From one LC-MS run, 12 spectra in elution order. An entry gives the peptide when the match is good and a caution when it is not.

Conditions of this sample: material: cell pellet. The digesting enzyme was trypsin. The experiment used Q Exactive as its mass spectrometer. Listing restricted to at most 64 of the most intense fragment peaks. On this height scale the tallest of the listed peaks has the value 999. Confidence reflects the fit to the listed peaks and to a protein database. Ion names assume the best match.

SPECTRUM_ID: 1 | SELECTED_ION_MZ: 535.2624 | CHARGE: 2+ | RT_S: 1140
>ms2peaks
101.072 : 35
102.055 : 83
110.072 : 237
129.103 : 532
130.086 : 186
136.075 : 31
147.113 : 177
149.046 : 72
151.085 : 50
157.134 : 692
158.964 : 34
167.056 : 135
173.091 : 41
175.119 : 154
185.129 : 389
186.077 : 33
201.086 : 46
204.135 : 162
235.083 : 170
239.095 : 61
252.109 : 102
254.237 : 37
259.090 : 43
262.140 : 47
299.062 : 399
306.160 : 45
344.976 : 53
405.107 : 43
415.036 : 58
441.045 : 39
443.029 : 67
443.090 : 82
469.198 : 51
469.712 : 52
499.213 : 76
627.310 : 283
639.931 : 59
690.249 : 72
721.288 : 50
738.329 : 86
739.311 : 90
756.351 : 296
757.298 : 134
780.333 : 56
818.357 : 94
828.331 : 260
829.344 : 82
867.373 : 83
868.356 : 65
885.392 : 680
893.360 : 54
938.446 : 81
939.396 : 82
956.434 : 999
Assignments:
956.434	y(9)
157.134	a(2)
885.392	y(8)
129.103	y(1)-18
185.129	b(2)
756.351	y(7)
130.086	y(1)-17
147.113	y(1)
204.135	y(2)
738.329	b(7)
102.055	immonium E
939.396	y(9)-17
469.712	y(9)-18^2
201.086	int. AE
173.091	int. AE-28
101.072	immonium Q
Candidate peptides:
1) LAEESSVQGK, carrying a sodium ion in place of a proton (+21.982 Da) at an undetermined site (fairly confident, 90%)

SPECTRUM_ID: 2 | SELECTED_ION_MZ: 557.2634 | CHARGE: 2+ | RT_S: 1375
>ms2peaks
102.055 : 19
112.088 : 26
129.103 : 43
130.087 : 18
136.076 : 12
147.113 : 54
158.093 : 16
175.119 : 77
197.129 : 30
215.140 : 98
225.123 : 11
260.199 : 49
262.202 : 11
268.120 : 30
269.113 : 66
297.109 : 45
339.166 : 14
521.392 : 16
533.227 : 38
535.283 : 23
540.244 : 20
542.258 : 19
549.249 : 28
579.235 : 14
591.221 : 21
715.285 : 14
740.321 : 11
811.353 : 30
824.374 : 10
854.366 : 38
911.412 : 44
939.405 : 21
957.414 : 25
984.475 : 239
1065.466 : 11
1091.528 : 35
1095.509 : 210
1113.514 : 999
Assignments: no assignments
Candidate peptides: no confident match

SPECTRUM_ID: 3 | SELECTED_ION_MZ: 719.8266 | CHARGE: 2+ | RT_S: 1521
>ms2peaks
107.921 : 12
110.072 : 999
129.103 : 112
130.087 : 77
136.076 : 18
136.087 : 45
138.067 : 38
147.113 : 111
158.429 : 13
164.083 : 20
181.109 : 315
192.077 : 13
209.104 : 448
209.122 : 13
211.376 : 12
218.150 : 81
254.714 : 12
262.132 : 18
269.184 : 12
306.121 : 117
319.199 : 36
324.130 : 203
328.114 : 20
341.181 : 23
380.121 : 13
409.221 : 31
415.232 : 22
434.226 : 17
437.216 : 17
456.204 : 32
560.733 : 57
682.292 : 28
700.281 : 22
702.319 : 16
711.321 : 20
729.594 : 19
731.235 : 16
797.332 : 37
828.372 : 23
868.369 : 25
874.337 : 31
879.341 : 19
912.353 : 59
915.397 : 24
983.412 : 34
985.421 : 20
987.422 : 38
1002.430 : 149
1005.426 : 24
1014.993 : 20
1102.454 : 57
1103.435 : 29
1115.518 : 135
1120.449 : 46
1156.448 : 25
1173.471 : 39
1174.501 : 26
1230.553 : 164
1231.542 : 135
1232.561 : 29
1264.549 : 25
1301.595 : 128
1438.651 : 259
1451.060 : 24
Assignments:
110.072	immonium H
209.104	b(2)
181.109	a(2)
1438.651	p
324.130	b(3)
1230.553	y(12)
1002.430	y(10)
1115.518	y(11)
1301.595	y(13)
306.121	b(3)-18
129.103	y(1)-18
147.113	y(1)
218.150	y(2)
130.087	y(1)-17
1102.454	b(11)-18
560.733	b(11)^2
1120.449	b(11)
987.422	b(10)-18
319.199	y(3)
409.221	a(4)
1005.426	b(10)
915.397	y(9)
828.372	y(8)
711.321	p-17^2
985.421	y(10)-17
437.216	b(4)
434.226	y(4)
Candidate peptides:
1) HADISSSGLDDTAK plus a sodium ion in place of a proton (+21.982 Da), site not determined (fairly confident, 90%)

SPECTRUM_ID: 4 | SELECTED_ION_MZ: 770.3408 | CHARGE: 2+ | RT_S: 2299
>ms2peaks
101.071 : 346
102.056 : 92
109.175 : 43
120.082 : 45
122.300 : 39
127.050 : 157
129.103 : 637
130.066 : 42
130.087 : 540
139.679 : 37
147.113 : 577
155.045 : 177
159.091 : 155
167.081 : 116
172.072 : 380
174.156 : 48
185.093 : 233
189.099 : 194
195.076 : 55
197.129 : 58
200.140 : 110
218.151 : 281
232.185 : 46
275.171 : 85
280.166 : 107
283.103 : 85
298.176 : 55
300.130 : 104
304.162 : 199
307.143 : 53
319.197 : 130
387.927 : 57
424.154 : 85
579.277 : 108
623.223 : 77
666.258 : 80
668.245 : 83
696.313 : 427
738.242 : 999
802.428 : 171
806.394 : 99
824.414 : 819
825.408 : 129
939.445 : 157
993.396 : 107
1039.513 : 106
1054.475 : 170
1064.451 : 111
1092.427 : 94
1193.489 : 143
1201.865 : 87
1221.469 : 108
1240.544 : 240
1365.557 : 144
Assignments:
738.242	b(6)
129.103	y(1)-18
147.113	y(1)
130.087	y(1)-17
172.072	b(2)
101.071	immonium Q
218.151	y(2)
1240.544	y(11)
185.093	int. PS
155.045	b(2)-17
802.428	y(8)
1054.475	y(10)
939.445	y(9)
159.091	immonium W
1193.489	a(11)
319.197	y(3)
167.081	int. PS-18
200.140	y(2)-18
1221.469	b(11)
300.130	b(3)
1092.427	b(10)
102.056	immonium E
283.103	b(3)-17
Candidate peptides:
1) GNQWDDPSVAETAK plus a sodium ion in place of a proton (+21.982 Da), site not determined (fairly confident, 90%)

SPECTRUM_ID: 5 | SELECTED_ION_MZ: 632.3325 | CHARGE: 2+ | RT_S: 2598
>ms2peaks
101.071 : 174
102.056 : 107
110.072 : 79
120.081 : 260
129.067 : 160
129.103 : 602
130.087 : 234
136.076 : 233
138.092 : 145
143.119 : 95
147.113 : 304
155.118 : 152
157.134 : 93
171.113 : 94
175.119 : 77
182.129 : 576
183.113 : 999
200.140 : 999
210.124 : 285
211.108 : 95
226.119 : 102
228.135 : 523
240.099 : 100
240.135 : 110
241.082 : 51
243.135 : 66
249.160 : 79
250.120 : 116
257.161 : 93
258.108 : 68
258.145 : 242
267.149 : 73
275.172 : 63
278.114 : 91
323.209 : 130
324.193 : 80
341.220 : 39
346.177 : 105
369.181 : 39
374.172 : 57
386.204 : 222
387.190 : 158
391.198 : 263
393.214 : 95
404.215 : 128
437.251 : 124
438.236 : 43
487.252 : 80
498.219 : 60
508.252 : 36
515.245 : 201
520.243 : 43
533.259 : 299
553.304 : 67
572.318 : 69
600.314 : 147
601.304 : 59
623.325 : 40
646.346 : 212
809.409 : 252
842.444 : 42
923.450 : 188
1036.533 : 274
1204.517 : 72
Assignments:
200.140	a(2)
129.103	y(1)-18
228.135	b(2)
147.113	y(1)
533.259	y(4)
210.124	b(2)-18
1036.533	y(8)
391.198	int. LNY
809.409	y(6)
258.145	y(2)-17
130.087	y(1)-17
136.076	immonium Y
386.204	y(3)-18
646.346	y(5)
515.245	y(4)-18
923.450	y(7)
101.071	a(1)
387.190	y(3)-17
600.314	b(5)-18
323.209	b(3)-18
404.215	y(3)
437.251	b(4)-18
250.120	int. NY-28
102.056	immonium E
211.108	b(2)-17
257.161	y(2)-18
278.114	int. NY
324.193	b(3)-17
258.108	int. Q(+0.98)Q
243.135	int. LE
275.172	y(2)
601.304	b(5)-17
438.236	b(4)-17
520.243	int. NYLE
842.444	b(7)-18
623.325	p-18^2
341.220	b(3)
Candidate peptides:
1) QVLNYLEQ(+0.98)QK (confident, 98%)

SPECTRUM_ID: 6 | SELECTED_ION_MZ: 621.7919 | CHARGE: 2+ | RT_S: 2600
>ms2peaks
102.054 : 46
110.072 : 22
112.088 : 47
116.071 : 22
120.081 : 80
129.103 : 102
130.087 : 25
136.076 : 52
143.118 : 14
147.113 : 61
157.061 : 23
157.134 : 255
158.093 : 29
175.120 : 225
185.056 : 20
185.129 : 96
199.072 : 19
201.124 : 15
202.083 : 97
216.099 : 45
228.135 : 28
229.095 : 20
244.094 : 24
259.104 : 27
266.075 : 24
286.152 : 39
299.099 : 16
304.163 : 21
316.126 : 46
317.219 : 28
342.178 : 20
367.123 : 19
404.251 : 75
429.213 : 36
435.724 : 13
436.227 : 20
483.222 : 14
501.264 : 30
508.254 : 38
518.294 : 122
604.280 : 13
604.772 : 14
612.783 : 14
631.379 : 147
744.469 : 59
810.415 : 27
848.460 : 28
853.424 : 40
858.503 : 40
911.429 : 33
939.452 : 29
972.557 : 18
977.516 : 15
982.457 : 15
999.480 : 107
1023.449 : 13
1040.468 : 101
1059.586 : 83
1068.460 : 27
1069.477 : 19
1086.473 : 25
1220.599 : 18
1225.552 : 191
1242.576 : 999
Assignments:
1242.576	p
175.120	y(1)
999.480	y(9)
1040.468	a(10)
120.081	immonium F
112.088	immonium R-17
102.054	immonium E
216.099	a(2)
286.152	y(2)-18
508.254	y(4)
158.093	y(1)-17
848.460	y(8)
1068.460	b(10)
244.094	b(2)
304.163	y(2)
367.123	a(3)
982.457	y(9)-17
612.783	p-18^2
Candidate peptides:
1) NEEGIAVGFER plus a sodium ion in place of a proton (+21.982 Da), site not determined (fairly confident, 90%)

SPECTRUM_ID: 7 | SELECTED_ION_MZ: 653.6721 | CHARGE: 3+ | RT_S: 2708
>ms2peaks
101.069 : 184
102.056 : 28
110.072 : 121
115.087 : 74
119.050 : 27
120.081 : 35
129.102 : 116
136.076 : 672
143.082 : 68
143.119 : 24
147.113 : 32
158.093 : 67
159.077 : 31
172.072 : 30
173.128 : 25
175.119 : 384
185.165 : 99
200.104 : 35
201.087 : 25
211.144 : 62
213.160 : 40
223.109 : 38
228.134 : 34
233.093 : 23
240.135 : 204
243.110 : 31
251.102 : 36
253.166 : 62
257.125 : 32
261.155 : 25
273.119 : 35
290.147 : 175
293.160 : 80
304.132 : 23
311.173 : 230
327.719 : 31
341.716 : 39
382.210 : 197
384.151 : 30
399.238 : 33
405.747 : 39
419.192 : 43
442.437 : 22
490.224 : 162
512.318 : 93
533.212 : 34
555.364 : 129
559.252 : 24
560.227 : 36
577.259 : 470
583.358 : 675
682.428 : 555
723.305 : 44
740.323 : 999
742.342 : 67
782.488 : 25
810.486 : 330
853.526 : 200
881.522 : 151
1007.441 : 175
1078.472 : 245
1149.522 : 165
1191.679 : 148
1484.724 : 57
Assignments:
740.323	y(6)
583.358	b(5)
136.076	immonium Y
682.428	b(6)
577.259	y(5)
175.119	y(1)
810.486	b(7)
1078.472	y(10)
853.526	a(8)
382.210	b(3)-17
290.147	y(2)
1007.441	y(9)
1149.522	y(11)
490.224	y(4)
881.522	b(8)
555.364	a(5)
512.318	b(4)
115.087	int. AA-28
143.082	int. AA
158.093	y(1)-17
253.166	b(2)-17
723.305	y(6)-17
419.192	y(3)
341.716	b(6)^2
405.747	b(7)^2
223.109	int. YS-28
251.102	int. YS
560.227	y(5)-17
273.119	y(2)-17
200.104	int. QA
228.134	int. VQ
399.238	b(3)
159.077	int. SA
102.056	immonium E
201.087	int. AE
782.488	a(7)
559.252	y(5)-18
233.093	int. YS-18
Candidate peptides:
1) IRELAVQAAN(-17.03)GIYSAEDR (doubtful, 35%)
2) LRELAVQAAN(-17.03)GIYSAEDR (doubtful, 35%)
I/L variants: identical fragment masses.

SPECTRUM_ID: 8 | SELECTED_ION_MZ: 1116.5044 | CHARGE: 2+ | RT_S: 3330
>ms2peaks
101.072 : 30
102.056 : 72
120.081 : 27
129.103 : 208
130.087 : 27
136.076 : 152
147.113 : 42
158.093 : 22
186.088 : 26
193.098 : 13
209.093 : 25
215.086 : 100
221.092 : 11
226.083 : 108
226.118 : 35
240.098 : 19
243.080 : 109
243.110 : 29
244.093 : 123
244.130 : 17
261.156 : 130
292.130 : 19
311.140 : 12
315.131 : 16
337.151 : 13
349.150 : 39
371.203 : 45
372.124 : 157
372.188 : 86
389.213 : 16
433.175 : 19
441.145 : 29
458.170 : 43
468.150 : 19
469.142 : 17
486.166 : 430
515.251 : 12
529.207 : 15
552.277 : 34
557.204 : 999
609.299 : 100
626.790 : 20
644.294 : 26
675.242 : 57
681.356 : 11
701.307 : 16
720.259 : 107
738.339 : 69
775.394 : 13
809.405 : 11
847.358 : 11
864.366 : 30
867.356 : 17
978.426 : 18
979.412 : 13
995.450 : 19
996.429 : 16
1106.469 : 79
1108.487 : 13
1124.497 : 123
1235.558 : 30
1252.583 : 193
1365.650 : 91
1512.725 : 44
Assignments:
557.204	b(5)
486.166	b(4)
129.103	y(1)-18
1252.583	y(10)
372.124	b(3)
136.076	immonium Y
261.156	y(2)
244.093	int. EN
1124.497	y(9)
243.080	b(2)
226.083	int. EN-18
720.259	b(6)
609.299	y(5)
215.086	a(2)
1365.650	y(11)
372.188	y(3)-17
1106.469	y(9)-18
102.056	immonium E
738.339	y(6)
371.203	y(3)-18
1512.725	y(12)
458.170	a(4)
147.113	y(1)
349.150	int. NAY
552.277	y(4)
101.072	immonium Q
1235.558	y(10)-17
243.110	int. QN
120.081	immonium F
130.087	y(1)-17
186.088	int. NA
158.093	int. NA-28
626.790	y(10)^2
292.130	int. YQ
468.150	b(4)-18
995.450	y(8)
978.426	y(8)-17
469.142	b(4)-17
244.130	y(2)-17
389.213	y(3)
315.131	int. ENA
529.207	a(5)
193.098	int. GY-28
311.140	int. YF
221.092	int. GY
Candidate peptides:
1) C(+39.99)VENAYFIKEQEEGYQNK (leaning, 75%)

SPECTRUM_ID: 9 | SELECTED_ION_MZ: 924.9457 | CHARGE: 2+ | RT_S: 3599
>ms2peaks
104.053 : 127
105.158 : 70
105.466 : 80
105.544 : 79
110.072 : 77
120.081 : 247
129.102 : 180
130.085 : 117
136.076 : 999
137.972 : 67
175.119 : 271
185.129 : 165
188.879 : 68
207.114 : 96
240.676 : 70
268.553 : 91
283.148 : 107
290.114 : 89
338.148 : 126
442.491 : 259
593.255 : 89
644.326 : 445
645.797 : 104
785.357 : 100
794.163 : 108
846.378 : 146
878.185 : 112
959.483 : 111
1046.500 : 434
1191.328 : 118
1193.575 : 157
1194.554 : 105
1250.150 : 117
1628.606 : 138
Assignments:
136.076	immonium Y
644.326	y(5)
1046.500	y(9)
175.119	y(1)
120.081	immonium F
185.129	b(2)
1193.575	y(10)
846.378	y(7)
959.483	y(8)
110.072	immonium H
Candidate peptides:
1) LAYGSYFSISDFANHR with an M+1 precursor (fairly confident, 90%)

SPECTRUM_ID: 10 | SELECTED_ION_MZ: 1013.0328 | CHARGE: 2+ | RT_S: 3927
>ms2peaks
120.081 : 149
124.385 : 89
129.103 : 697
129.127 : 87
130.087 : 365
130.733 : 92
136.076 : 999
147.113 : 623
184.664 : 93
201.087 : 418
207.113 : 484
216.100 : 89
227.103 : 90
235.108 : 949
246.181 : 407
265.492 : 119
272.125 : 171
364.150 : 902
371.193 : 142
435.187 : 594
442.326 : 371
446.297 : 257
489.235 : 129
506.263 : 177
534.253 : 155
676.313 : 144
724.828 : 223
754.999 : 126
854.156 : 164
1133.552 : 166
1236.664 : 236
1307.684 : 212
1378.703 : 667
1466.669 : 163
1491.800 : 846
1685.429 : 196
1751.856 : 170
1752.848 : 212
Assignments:
136.076	immonium Y
235.108	b(2)
364.150	b(3)
1491.800	y(14)
129.103	y(1)-18
1378.703	y(13)
147.113	y(1)
435.187	b(4)
207.113	a(2)
201.087	int. AE
246.181	y(2)
130.087	y(1)-17
446.297	y(4)
1307.684	y(12)
506.263	a(5)
272.125	int. AEA
1466.669	b(14)
534.253	b(5)
371.193	int. AEAV
227.103	int. PE
Candidate peptides:
1) YAEAVIAAENPESVISIVK with a sodium ion in place of a proton (+21.982 Da) (unlocalised) (fairly confident, 90%)

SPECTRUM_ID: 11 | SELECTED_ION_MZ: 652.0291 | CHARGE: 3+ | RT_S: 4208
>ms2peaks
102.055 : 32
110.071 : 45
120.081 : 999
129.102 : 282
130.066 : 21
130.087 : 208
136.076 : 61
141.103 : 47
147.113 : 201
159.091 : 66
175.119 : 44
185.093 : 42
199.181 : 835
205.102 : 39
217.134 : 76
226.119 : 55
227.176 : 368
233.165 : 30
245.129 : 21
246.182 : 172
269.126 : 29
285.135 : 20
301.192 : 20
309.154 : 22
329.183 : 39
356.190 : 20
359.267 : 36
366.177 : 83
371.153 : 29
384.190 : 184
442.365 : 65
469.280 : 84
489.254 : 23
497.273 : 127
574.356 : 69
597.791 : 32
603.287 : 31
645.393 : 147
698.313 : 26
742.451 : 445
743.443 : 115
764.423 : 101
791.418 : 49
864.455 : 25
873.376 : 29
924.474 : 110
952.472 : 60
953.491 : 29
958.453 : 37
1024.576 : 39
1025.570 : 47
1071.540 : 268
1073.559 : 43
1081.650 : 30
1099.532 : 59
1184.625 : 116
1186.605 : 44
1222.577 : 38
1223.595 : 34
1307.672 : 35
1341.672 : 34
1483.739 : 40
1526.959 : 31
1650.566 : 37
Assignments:
120.081	immonium F
199.181	a(2)
742.451	y(8)
227.176	b(2)
129.102	y(1)-18
130.087	y(1)-17
147.113	y(1)
384.190	int. PAGSA
246.182	y(2)
645.393	y(7)
497.273	int. PAGSAI
217.134	int. FP-28
574.356	y(6)
952.472	b(9)
226.119	int. PAG
185.093	int. PS
329.183	int. GSAI
359.267	y(3)
864.455	y(17)^2
245.129	int. FP
Candidate peptides:
1) IIFPSEGSVFLPAGSAIVK with a sodium ion in place of a proton (+21.982 Da) (unlocalised) (fairly confident, 90%)

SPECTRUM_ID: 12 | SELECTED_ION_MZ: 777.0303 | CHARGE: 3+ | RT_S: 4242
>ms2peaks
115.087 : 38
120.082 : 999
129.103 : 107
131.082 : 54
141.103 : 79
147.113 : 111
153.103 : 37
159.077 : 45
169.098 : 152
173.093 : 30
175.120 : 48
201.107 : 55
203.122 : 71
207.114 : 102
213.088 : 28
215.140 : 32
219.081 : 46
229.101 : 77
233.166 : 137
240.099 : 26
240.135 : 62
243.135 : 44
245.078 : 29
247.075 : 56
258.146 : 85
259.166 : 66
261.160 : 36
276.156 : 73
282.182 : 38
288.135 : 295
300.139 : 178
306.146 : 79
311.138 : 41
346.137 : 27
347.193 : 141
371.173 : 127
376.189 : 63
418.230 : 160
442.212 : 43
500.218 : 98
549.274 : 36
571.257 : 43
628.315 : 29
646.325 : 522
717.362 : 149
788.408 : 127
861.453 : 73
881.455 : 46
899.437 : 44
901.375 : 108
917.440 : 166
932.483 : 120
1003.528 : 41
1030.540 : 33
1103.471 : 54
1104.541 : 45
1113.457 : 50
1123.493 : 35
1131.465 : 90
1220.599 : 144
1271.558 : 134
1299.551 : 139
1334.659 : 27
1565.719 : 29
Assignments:
120.082	immonium F
646.325	y(6)
288.135	b(3)-18
300.139	int. APM
917.440	y(9)
418.230	y(4)
169.098	int. PA
717.362	y(7)
347.193	y(3)
1299.551	b(12)
233.166	int. FI-28
1271.558	a(12)
788.408	y(8)
371.173	int. AAPM
147.113	y(1)
901.375	b(8)
129.103	y(1)-18
500.218	int. PMAAE
1131.465	b(10)
258.146	y(2)-18
306.146	b(3)
141.103	int. PA-28
229.101	int. PM
276.156	y(2)
376.189	int. FID
240.135	int. AAP
247.075	int. DM
201.107	y(4)-17^2
1103.471	a(10)
131.082	a(2)
1113.457	b(10)-18
219.081	int. DM-28
159.077	b(2)
243.135	int. IE
899.437	y(9)-18
282.182	int. PAI
261.160	int. FI
549.274	y(5)
215.140	int. IE-28
628.315	y(6)-18
1565.719	y(15)
Candidate peptides:
1) ASFIDMVDETPAIEAAPMAAEK + a sodium ion in place of a proton (+21.982 Da) (site open) (fairly confident, 90%)